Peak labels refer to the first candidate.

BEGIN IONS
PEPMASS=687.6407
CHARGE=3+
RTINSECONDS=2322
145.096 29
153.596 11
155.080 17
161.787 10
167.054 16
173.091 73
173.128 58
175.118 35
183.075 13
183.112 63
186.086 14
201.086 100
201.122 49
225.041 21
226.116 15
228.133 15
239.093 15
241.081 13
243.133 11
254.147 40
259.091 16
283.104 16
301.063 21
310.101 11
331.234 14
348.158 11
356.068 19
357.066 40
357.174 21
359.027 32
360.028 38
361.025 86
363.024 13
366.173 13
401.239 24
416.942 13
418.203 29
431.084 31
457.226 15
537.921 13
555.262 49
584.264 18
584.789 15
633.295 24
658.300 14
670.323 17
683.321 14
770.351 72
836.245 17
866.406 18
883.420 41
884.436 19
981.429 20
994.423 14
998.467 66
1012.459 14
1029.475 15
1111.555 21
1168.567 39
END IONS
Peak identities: 175.118 (y1 +R), 418.203 (y3 +NE), 555.262 (y4 +H), 683.321 (y5 +Q), 770.351 (y6 +S), 998.467 (y8 +DL), 1111.555 (y9 +L), 1168.567 (y10 +G), 584.789 (y10^2), 658.300 (y11^2 +M[Oxidation]), 981.429 (y17^2), 201.122 (b2 +VT), 866.406 (y7-NH3), 183.112 (b2-H2O), 254.147 (b3-H2O), 173.128 (a2)
Proposed sequence: VTAEEESM[Oxidation]GLDLSQHNER
Estimated confidence: near certain
Molecular formula: C82H133N25O35S
Precursor mass error: -5.5 ppm
Cleavages seen: 11 of 17
Protein match: Ammonium transporter (amtB, A0A0K2G9S4)
Protein positions: 442-459
Protein's organism: Nitrospira moscoviensis

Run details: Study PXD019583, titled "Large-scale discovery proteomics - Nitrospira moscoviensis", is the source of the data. Sample species: Nitrospira moscoviensis. The protein sample was treated with trypsin for digestion. The peptides were measured on Q Exactive.